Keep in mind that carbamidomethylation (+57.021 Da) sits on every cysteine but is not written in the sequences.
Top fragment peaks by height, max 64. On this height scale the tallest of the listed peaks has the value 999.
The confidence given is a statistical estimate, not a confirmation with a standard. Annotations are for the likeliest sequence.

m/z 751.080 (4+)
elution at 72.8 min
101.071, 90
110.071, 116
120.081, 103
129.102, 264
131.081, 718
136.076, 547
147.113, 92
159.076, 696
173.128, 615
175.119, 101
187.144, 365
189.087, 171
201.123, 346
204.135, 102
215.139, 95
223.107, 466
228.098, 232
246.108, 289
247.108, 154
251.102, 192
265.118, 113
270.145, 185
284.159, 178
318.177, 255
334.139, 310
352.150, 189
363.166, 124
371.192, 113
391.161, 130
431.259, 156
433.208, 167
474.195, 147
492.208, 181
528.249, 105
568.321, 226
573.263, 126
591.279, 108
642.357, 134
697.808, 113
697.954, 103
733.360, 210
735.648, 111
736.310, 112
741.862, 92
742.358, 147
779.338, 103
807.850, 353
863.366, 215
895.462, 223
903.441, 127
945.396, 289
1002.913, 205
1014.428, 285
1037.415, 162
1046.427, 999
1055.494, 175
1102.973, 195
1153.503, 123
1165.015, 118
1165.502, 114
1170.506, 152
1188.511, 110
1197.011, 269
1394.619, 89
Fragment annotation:
  147.113 y1
  204.135 y2
  318.177 y3
  431.259 y4
  568.321 y5
  895.462 y8
  1055.494 y9
  528.249 y9^2
  1170.506 y10
  1394.619 y12
  697.808 y12^2
  779.338 y13^2
  807.850 y14^2
  945.396 y16^2
  1002.913 y17^2
  1046.427 y18^2
  697.954 y18^3
  1102.973 y19^2
  735.648 y19^3
  1153.503 y20^2
  1197.011 y21^2
  159.076 b2
  246.108 b3
  129.102 y1-18
  863.366 y15-17^2
  1014.428 y18-64^2
  1037.415 y18-18^2
  1165.015 y21-64^2
  1188.511 y21-17^2
  228.098 b3-18
  391.161 b4-18
  492.208 b5-18
  591.279 b6-18
  131.081 a2
  173.128 int. TV-28
  187.144 int. TI-28
  189.087 int. ST
  201.123 int. TV
  215.139 int. TI
  223.107 int. SY-28
  247.108 int. YT-18
  251.102 int. SY
  265.118 int. YT
  334.139 int. SYT-18
  352.150 int. SYT
  101.071 immonium Q
  110.071 immonium H
  136.076 immonium Y
Call: SASYTVSTISDM[+15.9949]QGYSHDCPTEHLNGK 0.99
Modified residues: oxidation on M12
Theoretical neutral mass: 3000.2866 Da
Intensity explained: 84%
Backbone bonds with an ion: 19 of 26
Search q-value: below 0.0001
Source protein: Calcitonin gene-related peptide type 1 receptor (Calcrl, Q9R1W5)
Protein positions: 417-443
Neutral mass: 3000.291 Da

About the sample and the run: The sample under study is from Mus musculus. Sample conditions: genotype: wild type; material: lung; extract: integral membrane fraction (carbonate-extracted); time: adult. Digestion protease: trypsin.